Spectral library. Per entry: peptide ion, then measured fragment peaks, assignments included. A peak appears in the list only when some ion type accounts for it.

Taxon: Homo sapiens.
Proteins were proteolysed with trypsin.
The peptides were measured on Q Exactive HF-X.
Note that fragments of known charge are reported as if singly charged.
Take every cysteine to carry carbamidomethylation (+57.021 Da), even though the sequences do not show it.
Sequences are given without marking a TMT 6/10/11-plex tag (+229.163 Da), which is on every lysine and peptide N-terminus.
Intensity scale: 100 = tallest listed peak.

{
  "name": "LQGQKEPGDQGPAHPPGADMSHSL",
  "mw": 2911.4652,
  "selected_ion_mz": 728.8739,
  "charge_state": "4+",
  "mz": [101.071,110.071,219.134,225.098,230.171,338.183,341.146,343.254,356.194,438.199,471.313,896.395,914.404,993.448,1011.458,1013.648,1114.701,1142.695,1296.769,1411.797,1539.857,1579.856,1596.878,1736.973,1746.950,1764.968,1874.031,1902.026,2224.191,2339.218,2442.268,2470.259,2529.296,2539.280,2557.289],
  "y": [3,100,5,7,23,4,5,4,5,12,4,7,18,15,28,8,6,36,3,57,16,4,62,34,5,54,38,37,4,28,4,7,10,17,14],
  "annotation": ["immonium Q","immonium H","y2","internal SH","cleaved tag","y3-H2O","internal PGAD","b1","y3","internal PPGAD","b2","y9-H2O","y9","y10-H2O","y10","b5","a6","b6","b8","b9","b10","b11-NH3","b11","a13","b13-H2O","b13","a14","b14","b18","b19","a20","b20","a21","b21-H2O","b21"]
}
Assignment confidence: 0.99

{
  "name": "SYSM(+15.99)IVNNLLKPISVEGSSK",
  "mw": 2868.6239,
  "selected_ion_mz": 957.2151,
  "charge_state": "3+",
  "mz": [230.170,289.208,317.202,376.276,452.270,463.308,480.266,539.303,567.298,607.362,650.334,714.332,736.405,763.420,827.418,835.474,862.487,922.506,1090.576,1132.642,1203.655,1489.903,1602.980,1674.002,1719.979,1738.000,1884.131,2043.218,2199.289,2869.615],
  "y": [100,5,10,31,5,7,7,4,5,24,6,6,14,13,7,10,8,23,12,98,9,31,10,78,6,31,12,6,5,48],
  "annotation": ["cleaved tag","a1","b1","y1","a2","y2","b2","a3","b3","y4","b4-CH4SO","b4","y5","b5-CH4SO","b5","y6","b6-CH4SO","y7","b8-CH4SO","y9","b9-CH4SO","y10","y11","b11-CH4SO","b11-H2O","b11","b13-CH4SO","y15","b16-CH4SO","precursor"]
}
Assignment confidence: 0.99